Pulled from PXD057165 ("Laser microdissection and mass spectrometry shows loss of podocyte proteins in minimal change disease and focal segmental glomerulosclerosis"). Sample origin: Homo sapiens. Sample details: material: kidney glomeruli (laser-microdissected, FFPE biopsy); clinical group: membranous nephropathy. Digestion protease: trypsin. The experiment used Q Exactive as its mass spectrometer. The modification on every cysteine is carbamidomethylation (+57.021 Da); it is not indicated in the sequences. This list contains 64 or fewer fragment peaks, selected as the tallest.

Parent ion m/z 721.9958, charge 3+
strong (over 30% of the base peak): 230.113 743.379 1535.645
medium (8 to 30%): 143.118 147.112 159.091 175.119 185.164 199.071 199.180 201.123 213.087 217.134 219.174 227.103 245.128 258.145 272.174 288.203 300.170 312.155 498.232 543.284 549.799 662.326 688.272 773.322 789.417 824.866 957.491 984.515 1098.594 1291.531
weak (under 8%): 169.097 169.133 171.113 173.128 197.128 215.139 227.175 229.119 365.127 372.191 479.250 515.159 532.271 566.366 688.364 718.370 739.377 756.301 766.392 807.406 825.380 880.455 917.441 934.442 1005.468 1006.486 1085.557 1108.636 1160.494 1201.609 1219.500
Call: ESIWLPFMETELHCDEK
ID confidence: 90%
Next best: none found
Mods: only the fixed ones; Cleavages seen: 6 of 16; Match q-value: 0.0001; Organism: Homo sapiens; Measured neutral mass: 2162.966 Da
Peaks accounted for:
* 1535.645 = y12
* 159.091 = imm. W
* 1291.531 = y10
* 498.232 = b4-H2O
* 824.866 = y13²⁺
* 312.155 = b3-H2O
* 258.145 = y2-H2O
* 147.112 = y1
* 199.071 = b2-H2O
* 688.272 = y5
* 1160.494 = y9